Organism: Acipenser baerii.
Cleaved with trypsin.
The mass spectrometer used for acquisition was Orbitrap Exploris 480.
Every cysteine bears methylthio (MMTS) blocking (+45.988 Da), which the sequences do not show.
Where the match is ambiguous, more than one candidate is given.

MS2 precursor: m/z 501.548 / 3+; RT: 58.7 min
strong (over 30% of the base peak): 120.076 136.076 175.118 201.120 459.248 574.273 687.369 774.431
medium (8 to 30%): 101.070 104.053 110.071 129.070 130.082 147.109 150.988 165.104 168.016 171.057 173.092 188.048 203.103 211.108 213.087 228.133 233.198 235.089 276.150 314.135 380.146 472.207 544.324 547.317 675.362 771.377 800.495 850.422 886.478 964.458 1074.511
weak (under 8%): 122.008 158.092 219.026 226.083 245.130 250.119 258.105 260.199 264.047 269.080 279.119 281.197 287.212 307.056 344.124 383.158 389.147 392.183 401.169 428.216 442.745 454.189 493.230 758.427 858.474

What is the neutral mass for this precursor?
Mass (neutral) 1501.622 Da, computed as (m/z − 1.00728) × 3.

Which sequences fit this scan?
NCFQNYLDFHR (prob. 0.99)

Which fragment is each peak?
136.076: imm. Y
574.273: y4
687.369: y5
459.248: y3
175.118: y1
964.458: y7
850.422: y6
101.070: imm. Q
1074.511: y8-H2O
110.071: imm. H
264.047: b2
392.183: int YLD
158.092: y1-NH3